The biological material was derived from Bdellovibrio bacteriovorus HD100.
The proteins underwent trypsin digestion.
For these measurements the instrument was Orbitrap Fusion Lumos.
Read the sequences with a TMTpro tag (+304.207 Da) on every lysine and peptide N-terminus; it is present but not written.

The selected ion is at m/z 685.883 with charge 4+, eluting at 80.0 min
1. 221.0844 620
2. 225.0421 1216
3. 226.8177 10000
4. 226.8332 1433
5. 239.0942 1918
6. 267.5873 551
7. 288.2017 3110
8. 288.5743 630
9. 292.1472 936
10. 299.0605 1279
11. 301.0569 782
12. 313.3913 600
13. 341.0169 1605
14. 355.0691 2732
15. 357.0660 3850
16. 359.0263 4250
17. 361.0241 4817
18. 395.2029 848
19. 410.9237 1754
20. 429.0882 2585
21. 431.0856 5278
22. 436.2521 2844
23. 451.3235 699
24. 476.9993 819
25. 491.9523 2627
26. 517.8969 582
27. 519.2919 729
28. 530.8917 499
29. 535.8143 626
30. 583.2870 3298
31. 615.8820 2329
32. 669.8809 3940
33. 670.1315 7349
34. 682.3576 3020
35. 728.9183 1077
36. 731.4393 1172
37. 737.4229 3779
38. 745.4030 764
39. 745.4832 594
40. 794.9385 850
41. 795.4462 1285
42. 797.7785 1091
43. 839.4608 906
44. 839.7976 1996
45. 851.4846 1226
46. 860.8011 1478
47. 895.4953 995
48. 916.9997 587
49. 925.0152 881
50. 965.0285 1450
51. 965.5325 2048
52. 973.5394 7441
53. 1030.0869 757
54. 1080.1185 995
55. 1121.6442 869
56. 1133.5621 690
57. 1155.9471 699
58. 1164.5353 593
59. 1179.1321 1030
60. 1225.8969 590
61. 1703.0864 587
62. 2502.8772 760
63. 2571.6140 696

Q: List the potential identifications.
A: MM[+15.9949]VLPFLDAGDKRPQELR (95%)

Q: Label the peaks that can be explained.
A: 973.5394: y14++ | 670.1315: parent-CH4SO++++ isotope | 669.8809: parent-CH4SO++++ | 737.4229: y10++ | 583.2870: b2 | 288.2017: y2 | 682.3576: b3 | 436.2521: b1 | 491.9523: y10+++ | 615.8820: y7++ | 965.5325: y14-NH3++ isotope | 410.9237: y7+++ | 965.0285: y14-NH3++ | 795.4462: b4 | 851.4846: y12++ | 731.4393: b4-CH4SO | 728.9183: y10-NH3++ | 925.0152: y13++ | 794.9385: y11++ | 1030.0869: y15++ | 519.2919: b2-CH4SO

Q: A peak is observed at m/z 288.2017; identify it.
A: The annotation at m/z 288.2017 is y2, which stands for the last 2 residues (LR), charge 1+.

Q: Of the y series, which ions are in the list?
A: y2, y7, y10, y11, y12, y13, y14 and y15.

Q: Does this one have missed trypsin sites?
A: Number missed: 1, directly after K12.